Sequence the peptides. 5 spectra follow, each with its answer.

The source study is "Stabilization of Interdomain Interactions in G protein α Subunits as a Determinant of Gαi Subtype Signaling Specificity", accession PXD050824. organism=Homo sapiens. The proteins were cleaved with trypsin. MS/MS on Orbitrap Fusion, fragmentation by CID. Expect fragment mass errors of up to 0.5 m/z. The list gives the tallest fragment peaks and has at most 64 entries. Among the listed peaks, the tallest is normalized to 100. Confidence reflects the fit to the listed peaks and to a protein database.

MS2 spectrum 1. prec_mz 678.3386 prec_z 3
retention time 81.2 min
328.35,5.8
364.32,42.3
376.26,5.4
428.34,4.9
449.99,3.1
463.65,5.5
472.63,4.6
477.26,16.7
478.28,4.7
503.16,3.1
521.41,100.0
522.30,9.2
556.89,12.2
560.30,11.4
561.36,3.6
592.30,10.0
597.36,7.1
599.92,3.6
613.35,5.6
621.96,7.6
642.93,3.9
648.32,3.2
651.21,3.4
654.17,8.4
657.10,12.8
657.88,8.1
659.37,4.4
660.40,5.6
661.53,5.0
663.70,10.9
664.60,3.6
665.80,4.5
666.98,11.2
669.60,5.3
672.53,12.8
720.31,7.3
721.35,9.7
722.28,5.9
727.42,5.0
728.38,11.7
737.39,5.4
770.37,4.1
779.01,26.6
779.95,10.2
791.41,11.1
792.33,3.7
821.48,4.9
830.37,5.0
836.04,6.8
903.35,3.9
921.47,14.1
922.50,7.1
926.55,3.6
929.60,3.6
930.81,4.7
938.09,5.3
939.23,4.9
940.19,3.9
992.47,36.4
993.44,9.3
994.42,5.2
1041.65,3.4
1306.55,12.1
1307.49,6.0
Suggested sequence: [+229.1629]-RLLDAGADANAQDNM[+15.9949]GR 90%
Assigned peaks:
328.35,5.8 (unassigned)
364.32,42.3 (b4^2)
376.26,5.4 (unassigned)
428.34,4.9 (b6^2)
449.99,3.1 (unassigned)
463.65,5.5 (unassigned)
472.63,4.6 (unassigned)
477.26,16.7 (unassigned)
478.28,4.7 (unassigned)
503.16,3.1 (unassigned)
521.41,100.0 (b8^2)
522.30,9.2 (unassigned)
556.89,12.2 (b9^2)
560.30,11.4 (unassigned)
561.36,3.6 (unassigned)
592.30,10.0 (unassigned)
597.36,7.1 (unassigned)
599.92,3.6 (unassigned)
613.35,5.6 (unassigned)
621.96,7.6 (unassigned)
642.93,3.9 (unassigned)
648.32,3.2 (unassigned)
651.21,3.4 (unassigned)
654.17,8.4 (y13^2)
657.10,12.8 (unassigned)
657.88,8.1 (unassigned)
659.37,4.4 (unassigned)
660.40,5.6 (unassigned)
661.53,5.0 (unassigned)
663.70,10.9 (unassigned)
664.60,3.6 (unassigned)
665.80,4.5 (unassigned)
666.98,11.2 (unassigned)
669.60,5.3 (unassigned)
672.53,12.8 (parent-H2O^3)
720.31,7.3 (unassigned)
721.35,9.7 (unassigned)
722.28,5.9 (unassigned)
727.42,5.0 (b4)
728.38,11.7 (unassigned)
737.39,5.4 (unassigned)
770.37,4.1 (unassigned)
779.01,26.6 (unassigned)
779.95,10.2 (unassigned)
791.41,11.1 (unassigned)
792.33,3.7 (unassigned)
821.48,4.9 (unassigned)
830.37,5.0 (unassigned)
836.04,6.8 (unassigned)
903.35,3.9 (unassigned)
921.47,14.1 (y8)
922.50,7.1 (y8 13C)
926.55,3.6 (b7)
929.60,3.6 (unassigned)
930.81,4.7 (unassigned)
938.09,5.3 (unassigned)
939.23,4.9 (unassigned)
940.19,3.9 (unassigned)
992.47,36.4 (y9)
993.44,9.3 (y9 13C)
994.42,5.2 (unassigned)
1041.65,3.4 (b8)
1306.55,12.1 (y13)
1307.49,6.0 (y13 13C)

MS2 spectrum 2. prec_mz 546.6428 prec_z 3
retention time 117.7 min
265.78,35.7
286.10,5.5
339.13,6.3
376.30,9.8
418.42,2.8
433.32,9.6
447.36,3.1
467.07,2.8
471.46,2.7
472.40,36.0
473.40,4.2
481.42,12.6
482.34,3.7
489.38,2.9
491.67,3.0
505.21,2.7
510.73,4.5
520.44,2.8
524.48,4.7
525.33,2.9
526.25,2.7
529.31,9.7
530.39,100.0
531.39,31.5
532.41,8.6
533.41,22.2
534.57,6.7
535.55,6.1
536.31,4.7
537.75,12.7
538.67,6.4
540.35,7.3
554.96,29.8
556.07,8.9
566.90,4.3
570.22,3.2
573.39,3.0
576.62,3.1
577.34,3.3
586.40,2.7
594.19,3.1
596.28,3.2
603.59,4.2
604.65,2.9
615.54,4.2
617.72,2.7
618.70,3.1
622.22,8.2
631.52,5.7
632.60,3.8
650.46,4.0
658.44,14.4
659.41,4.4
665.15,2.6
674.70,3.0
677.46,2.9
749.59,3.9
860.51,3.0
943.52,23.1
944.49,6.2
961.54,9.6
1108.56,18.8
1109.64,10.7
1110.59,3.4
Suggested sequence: [+229.1629]-TDVISDTFPGK[+229.1629] 99%
Assigned peaks:
265.78,35.7 (y3^2)
286.10,5.5 (unassigned)
339.13,6.3 (unassigned)
376.30,9.8 (y1)
418.42,2.8 (unassigned)
433.32,9.6 (y2)
447.36,3.1 (y6^2)
467.07,2.8 (unassigned)
471.46,2.7 (unassigned)
472.40,36.0 (b7-H2O^2)
473.40,4.2 (unassigned)
481.42,12.6 (b7^2)
482.34,3.7 (unassigned)
489.38,2.9 (unassigned)
491.67,3.0 (unassigned)
505.21,2.7 (unassigned)
510.73,4.5 (unassigned)
520.44,2.8 (unassigned)
524.48,4.7 (unassigned)
525.33,2.9 (unassigned)
526.25,2.7 (unassigned)
529.31,9.7 (unassigned)
530.39,100.0 (y3)
531.39,31.5 (y3 13C)
532.41,8.6 (unassigned)
533.41,22.2 (unassigned)
534.57,6.7 (unassigned)
535.55,6.1 (unassigned)
536.31,4.7 (unassigned)
537.75,12.7 (unassigned)
538.67,6.4 (unassigned)
540.35,7.3 (unassigned)
554.96,29.8 (b8^2)
556.07,8.9 (unassigned)
566.90,4.3 (unassigned)
570.22,3.2 (unassigned)
573.39,3.0 (unassigned)
576.62,3.1 (unassigned)
577.34,3.3 (unassigned)
586.40,2.7 (unassigned)
594.19,3.1 (unassigned)
596.28,3.2 (unassigned)
603.59,4.2 (unassigned)
604.65,2.9 (unassigned)
615.54,4.2 (unassigned)
617.72,2.7 (unassigned)
618.70,3.1 (unassigned)
622.22,8.2 (unassigned)
631.52,5.7 (unassigned)
632.60,3.8 (unassigned)
650.46,4.0 (unassigned)
658.44,14.4 (b4)
659.41,4.4 (unassigned)
665.15,2.6 (unassigned)
674.70,3.0 (unassigned)
677.46,2.9 (y4)
749.59,3.9 (unassigned)
860.51,3.0 (b6)
943.52,23.1 (b7-H2O)
944.49,6.2 (b7-H2O 13C)
961.54,9.6 (b7)
1108.56,18.8 (b8)
1109.64,10.7 (b8 13C)
1110.59,3.4 (unassigned)

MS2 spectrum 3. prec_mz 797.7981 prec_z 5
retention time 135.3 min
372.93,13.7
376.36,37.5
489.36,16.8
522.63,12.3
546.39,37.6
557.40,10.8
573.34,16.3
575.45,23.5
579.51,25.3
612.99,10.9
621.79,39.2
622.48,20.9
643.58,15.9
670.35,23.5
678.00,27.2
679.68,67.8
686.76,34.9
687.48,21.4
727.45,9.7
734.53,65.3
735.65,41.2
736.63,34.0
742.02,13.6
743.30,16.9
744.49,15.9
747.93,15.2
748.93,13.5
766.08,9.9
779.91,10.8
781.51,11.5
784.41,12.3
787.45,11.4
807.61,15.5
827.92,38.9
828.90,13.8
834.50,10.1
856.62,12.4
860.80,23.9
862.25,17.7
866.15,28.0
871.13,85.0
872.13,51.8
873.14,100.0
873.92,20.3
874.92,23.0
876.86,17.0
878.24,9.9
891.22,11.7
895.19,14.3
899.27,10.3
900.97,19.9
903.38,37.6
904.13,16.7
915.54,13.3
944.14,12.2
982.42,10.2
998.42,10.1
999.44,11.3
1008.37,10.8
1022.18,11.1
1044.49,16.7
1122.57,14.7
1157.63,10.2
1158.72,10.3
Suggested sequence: [+229.1629]-EVDPSTGELQSLQMPESEGPSSLDPSQEGPTGLK[+229.1629] 90%
Assigned peaks:
372.93,13.7 (y5^2)
376.36,37.5 (y1)
489.36,16.8 (y2)
522.63,12.3 (unassigned)
546.39,37.6 (y3)
557.40,10.8 (unassigned)
573.34,16.3 (b3)
575.45,23.5 (unassigned)
579.51,25.3 (unassigned)
612.99,10.9 (unassigned)
621.79,39.2 (y10^2)
622.48,20.9 (unassigned)
643.58,15.9 (unassigned)
670.35,23.5 (b4)
678.00,27.2 (unassigned)
679.68,67.8 (y11^2)
686.76,34.9 (unassigned)
687.48,21.4 (unassigned)
727.45,9.7 (unassigned)
734.53,65.3 (unassigned)
735.65,41.2 (unassigned)
736.63,34.0 (unassigned)
742.02,13.6 (unassigned)
743.30,16.9 (unassigned)
744.49,15.9 (unassigned)
747.93,15.2 (unassigned)
748.93,13.5 (unassigned)
766.08,9.9 (unassigned)
779.91,10.8 (unassigned)
781.51,11.5 (unassigned)
784.41,12.3 (unassigned)
787.45,11.4 (unassigned)
807.61,15.5 (unassigned)
827.92,38.9 (unassigned)
828.90,13.8 (unassigned)
834.50,10.1 (unassigned)
856.62,12.4 (unassigned)
860.80,23.9 (unassigned)
862.25,17.7 (unassigned)
866.15,28.0 (unassigned)
871.13,85.0 (unassigned)
872.13,51.8 (unassigned)
873.14,100.0 (b14^2)
873.92,20.3 (unassigned)
874.92,23.0 (unassigned)
876.86,17.0 (unassigned)
878.24,9.9 (unassigned)
891.22,11.7 (unassigned)
895.19,14.3 (unassigned)
899.27,10.3 (unassigned)
900.97,19.9 (unassigned)
903.38,37.6 (unassigned)
904.13,16.7 (unassigned)
915.54,13.3 (b7)
944.14,12.2 (unassigned)
982.42,10.2 (unassigned)
998.42,10.1 (unassigned)
999.44,11.3 (unassigned)
1008.37,10.8 (y18^2)
1022.18,11.1 (unassigned)
1044.49,16.7 (b8)
1122.57,14.7 (b19^2)
1157.63,10.2 (b9)
1158.72,10.3 (unassigned)

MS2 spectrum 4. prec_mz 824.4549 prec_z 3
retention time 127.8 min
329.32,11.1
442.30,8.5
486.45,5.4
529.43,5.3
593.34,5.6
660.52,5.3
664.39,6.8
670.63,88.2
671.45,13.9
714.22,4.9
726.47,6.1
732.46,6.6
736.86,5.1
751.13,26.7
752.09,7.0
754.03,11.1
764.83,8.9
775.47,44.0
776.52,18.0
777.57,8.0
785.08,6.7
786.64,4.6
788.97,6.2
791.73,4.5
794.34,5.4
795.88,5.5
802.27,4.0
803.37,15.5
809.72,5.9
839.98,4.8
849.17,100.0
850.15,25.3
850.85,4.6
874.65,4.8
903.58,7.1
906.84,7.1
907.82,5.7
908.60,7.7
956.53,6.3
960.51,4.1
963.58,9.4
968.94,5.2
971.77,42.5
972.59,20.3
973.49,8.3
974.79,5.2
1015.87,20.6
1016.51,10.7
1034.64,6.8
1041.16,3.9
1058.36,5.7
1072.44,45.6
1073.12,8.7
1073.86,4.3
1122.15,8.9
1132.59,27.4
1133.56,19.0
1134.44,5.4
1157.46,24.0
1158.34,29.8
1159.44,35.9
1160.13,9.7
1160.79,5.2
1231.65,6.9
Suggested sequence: [+229.1629]-VLSMDGAGGDVLRPPLAGC[+57.0215]K[+229.1629] 99%
Assigned peaks:
329.32,11.1 (b1)
442.30,8.5 (b2)
486.45,5.4 (unassigned)
529.43,5.3 (b3)
593.34,5.6 (y3)
660.52,5.3 (b4)
664.39,6.8 (y4)
670.63,88.2 (y10^2)
671.45,13.9 (unassigned)
714.22,4.9 (unassigned)
726.47,6.1 (unassigned)
732.46,6.6 (unassigned)
736.86,5.1 (unassigned)
751.13,26.7 (b13^2)
752.09,7.0 (unassigned)
754.03,11.1 (unassigned)
764.83,8.9 (unassigned)
775.47,44.0 (b5)
776.52,18.0 (b5 13C)
777.57,8.0 (unassigned)
785.08,6.7 (y13^2)
786.64,4.6 (unassigned)
788.97,6.2 (unassigned)
791.73,4.5 (unassigned)
794.34,5.4 (unassigned)
795.88,5.5 (unassigned)
802.27,4.0 (unassigned)
803.37,15.5 (unassigned)
809.72,5.9 (unassigned)
839.98,4.8 (unassigned)
849.17,100.0 (y15^2)
850.15,25.3 (unassigned)
850.85,4.6 (unassigned)
874.65,4.8 (y6)
903.58,7.1 (b7)
906.84,7.1 (unassigned)
907.82,5.7 (unassigned)
908.60,7.7 (unassigned)
956.53,6.3 (unassigned)
960.51,4.1 (b8)
963.58,9.4 (unassigned)
968.94,5.2 (unassigned)
971.77,42.5 (y7)
972.59,20.3 (y7 13C)
973.49,8.3 (unassigned)
974.79,5.2 (unassigned)
1015.87,20.6 (y18^2)
1016.51,10.7 (unassigned)
1034.64,6.8 (unassigned)
1041.16,3.9 (unassigned)
1058.36,5.7 (unassigned)
1072.44,45.6 (y19^2)
1073.12,8.7 (unassigned)
1073.86,4.3 (unassigned)
1122.15,8.9 (unassigned)
1132.59,27.4 (b10)
1133.56,19.0 (b10 13C)
1134.44,5.4 (unassigned)
1157.46,24.0 (unassigned)
1158.34,29.8 (unassigned)
1159.44,35.9 (unassigned)
1160.13,9.7 (unassigned)
1160.79,5.2 (unassigned)
1231.65,6.9 (b11)

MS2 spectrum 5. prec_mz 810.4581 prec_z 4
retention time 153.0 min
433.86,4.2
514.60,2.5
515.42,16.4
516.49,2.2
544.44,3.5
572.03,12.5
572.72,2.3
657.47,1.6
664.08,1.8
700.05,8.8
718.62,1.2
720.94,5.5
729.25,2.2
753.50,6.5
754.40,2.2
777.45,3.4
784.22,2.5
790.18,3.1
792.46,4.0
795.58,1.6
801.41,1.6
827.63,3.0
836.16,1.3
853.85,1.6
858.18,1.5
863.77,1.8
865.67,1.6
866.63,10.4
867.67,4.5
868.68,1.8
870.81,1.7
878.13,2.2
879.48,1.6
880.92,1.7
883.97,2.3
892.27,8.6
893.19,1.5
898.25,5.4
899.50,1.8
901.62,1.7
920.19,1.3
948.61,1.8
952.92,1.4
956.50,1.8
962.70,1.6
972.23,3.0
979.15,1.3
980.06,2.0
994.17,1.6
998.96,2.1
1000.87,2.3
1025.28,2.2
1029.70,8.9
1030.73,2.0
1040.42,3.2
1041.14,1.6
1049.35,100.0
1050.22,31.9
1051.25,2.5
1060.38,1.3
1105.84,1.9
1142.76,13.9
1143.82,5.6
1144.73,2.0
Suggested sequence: [+229.1629]-IVPVDIYIPGC[+57.0215]PPTAEALLYGILQLQR 90%
Assigned peaks:
433.86,4.2 (unassigned)
514.60,2.5 (unassigned)
515.42,16.4 (b7^2)
516.49,2.2 (unassigned)
544.44,3.5 (y4)
572.03,12.5 (b8^2)
572.72,2.3 (unassigned)
657.47,1.6 (unassigned)
664.08,1.8 (unassigned)
700.05,8.8 (unassigned)
718.62,1.2 (unassigned)
720.94,5.5 (unassigned)
729.25,2.2 (unassigned)
753.50,6.5 (unassigned)
754.40,2.2 (unassigned)
777.45,3.4 (unassigned)
784.22,2.5 (unassigned)
790.18,3.1 (unassigned)
792.46,4.0 (unassigned)
795.58,1.6 (unassigned)
801.41,1.6 (unassigned)
827.63,3.0 (y7)
836.16,1.3 (unassigned)
853.85,1.6 (unassigned)
858.18,1.5 (unassigned)
863.77,1.8 (unassigned)
865.67,1.6 (unassigned)
866.63,10.4 (b6)
867.67,4.5 (unassigned)
868.68,1.8 (unassigned)
870.81,1.7 (unassigned)
878.13,2.2 (unassigned)
879.48,1.6 (unassigned)
880.92,1.7 (unassigned)
883.97,2.3 (unassigned)
892.27,8.6 (y16^2)
893.19,1.5 (unassigned)
898.25,5.4 (unassigned)
899.50,1.8 (unassigned)
901.62,1.7 (unassigned)
920.19,1.3 (unassigned)
948.61,1.8 (unassigned)
952.92,1.4 (unassigned)
956.50,1.8 (unassigned)
962.70,1.6 (unassigned)
972.23,3.0 (y17^2)
979.15,1.3 (unassigned)
980.06,2.0 (unassigned)
994.17,1.6 (unassigned)
998.96,2.1 (unassigned)
1000.87,2.3 (unassigned)
1025.28,2.2 (unassigned)
1029.70,8.9 (b7)
1030.73,2.0 (b7 13C)
1040.42,3.2 (unassigned)
1041.14,1.6 (unassigned)
1049.35,100.0 (y19^2)
1050.22,31.9 (unassigned)
1051.25,2.5 (unassigned)
1060.38,1.3 (unassigned)
1105.84,1.9 (unassigned)
1142.76,13.9 (b8)
1143.82,5.6 (b8 13C)
1144.73,2.0 (unassigned)